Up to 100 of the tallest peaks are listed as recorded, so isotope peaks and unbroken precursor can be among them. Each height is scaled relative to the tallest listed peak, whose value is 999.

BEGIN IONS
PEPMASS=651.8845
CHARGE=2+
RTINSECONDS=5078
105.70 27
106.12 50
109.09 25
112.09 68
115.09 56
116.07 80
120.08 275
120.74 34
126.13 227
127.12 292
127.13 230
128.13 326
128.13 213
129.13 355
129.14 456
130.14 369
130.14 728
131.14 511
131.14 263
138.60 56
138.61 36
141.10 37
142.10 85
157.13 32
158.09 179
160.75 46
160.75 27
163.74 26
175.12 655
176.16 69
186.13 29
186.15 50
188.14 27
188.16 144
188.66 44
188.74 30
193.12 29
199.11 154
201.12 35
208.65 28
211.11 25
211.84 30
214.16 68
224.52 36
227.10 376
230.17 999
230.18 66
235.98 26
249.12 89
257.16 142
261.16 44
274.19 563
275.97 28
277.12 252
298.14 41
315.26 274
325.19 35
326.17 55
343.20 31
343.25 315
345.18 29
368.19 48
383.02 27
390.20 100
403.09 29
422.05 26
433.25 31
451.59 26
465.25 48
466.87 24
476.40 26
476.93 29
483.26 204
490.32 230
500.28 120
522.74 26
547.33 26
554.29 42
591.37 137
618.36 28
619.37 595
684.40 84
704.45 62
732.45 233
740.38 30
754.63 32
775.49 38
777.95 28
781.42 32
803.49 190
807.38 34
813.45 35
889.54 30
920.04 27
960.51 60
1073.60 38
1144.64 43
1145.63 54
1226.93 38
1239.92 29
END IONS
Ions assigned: 230.17 -> intact tag, 130.14 -> tag reporter, 175.12 -> y1, 619.37 -> b3, 274.19 -> y2, 131.14 -> tag reporter, 129.14 -> tag reporter, 227.10 -> internal PE, 130.14 -> tag reporter, 129.13 -> tag reporter, 128.13 -> tag reporter, 343.25 -> b1, 127.12 -> tag reporter, 120.08 -> immonium F, 315.26 -> a1, 131.14 -> tag reporter, 277.12 -> internal FE, 732.45 -> b4, 490.32 -> b2, 127.13 -> tag reporter, 126.13 -> tag reporter, 128.13 -> tag reporter, 483.26 -> y4-17, 803.49 -> b5, 158.09 -> y1-17, 199.11 -> internal PE-28, 257.16 -> y2-17, 591.37 -> a3, 500.28 -> y4, 390.20 -> internal FEL, 249.12 -> internal FE-28, 684.40 -> y6, 112.09 -> immonium R-17, 704.45 -> a4, 960.51 -> y8, 326.17 -> internal PEV, 554.29 -> y5-17, 298.14 -> internal APE, 775.49 -> a5, 813.45 -> y7
Candidate: (+229.16)-LFELAPEVR [high]
Elemental formula: C58[13C]4H100N13[15N]O16 | Monoisotopic mass: 1301.7546 Da | Precursor mass error: -0.1 ppm | Explained intensity: 82% | Bonds covered: 7 of 8 | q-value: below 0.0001 | From protein: Smrter, isoform G (Smr, M9PGZ8) | Observed mass: 1301.754 Da

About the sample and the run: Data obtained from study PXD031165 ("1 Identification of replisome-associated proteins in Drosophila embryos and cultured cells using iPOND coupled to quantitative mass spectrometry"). The sample was sourced from Drosophila melanogaster. Experimental condition: material: whole embryos; time: 3-5 h after egg laying (post-MZT); extract: iPOND streptavidin pull-down of EdU-labelled nascent chromatin; multiplexed conditions: EdU pulse and thymidine chase replicates. Digestion protease: trypsin. For these spectra the fragmentation method was HCD.